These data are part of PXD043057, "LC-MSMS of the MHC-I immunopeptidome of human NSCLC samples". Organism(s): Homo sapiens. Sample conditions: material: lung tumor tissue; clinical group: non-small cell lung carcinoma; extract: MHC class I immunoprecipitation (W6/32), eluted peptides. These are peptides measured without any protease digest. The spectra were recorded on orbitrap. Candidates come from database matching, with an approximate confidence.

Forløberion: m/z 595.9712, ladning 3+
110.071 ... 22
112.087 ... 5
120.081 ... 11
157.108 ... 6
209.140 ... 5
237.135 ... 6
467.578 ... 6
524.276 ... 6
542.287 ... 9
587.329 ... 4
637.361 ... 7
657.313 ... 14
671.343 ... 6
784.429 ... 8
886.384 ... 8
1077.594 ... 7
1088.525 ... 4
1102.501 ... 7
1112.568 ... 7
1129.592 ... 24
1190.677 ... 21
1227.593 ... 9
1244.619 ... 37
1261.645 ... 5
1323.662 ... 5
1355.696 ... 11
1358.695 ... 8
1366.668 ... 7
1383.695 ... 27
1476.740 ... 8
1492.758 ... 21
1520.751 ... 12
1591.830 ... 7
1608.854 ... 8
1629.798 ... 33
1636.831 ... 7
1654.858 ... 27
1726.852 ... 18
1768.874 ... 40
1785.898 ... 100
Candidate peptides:
1. RPMRIFVNDDRHVM (prob. 90%)
Modified residues: none
Elemental formula: C76H124N26O20S2
Precursor error: -0.5 ppm
Share of listed intensity explained: 59%
Bonds covered: 4 of 13
Measured neutral mass: 1784.892 Da
Peak labels: [(110.071, "immonium H"), (112.087, "immonium R-NH3"), (120.081, "immonium F"), (237.135, "b2-NH3"), (524.276, "b4-NH3"), (542.287, "y4"), (637.361, "b5-NH3"), (657.313, "y5"), (784.429, "b6-NH3"), (886.384, "y7"), (1112.568, "b9-NH3"), (1129.592, "b9"), (1227.593, "b10-NH3"), (1244.619, "b10"), (1383.695, "b11-NH3"), (1520.751, "b12-NH3"), (1629.798, "y13"), (1785.898, "precursor")]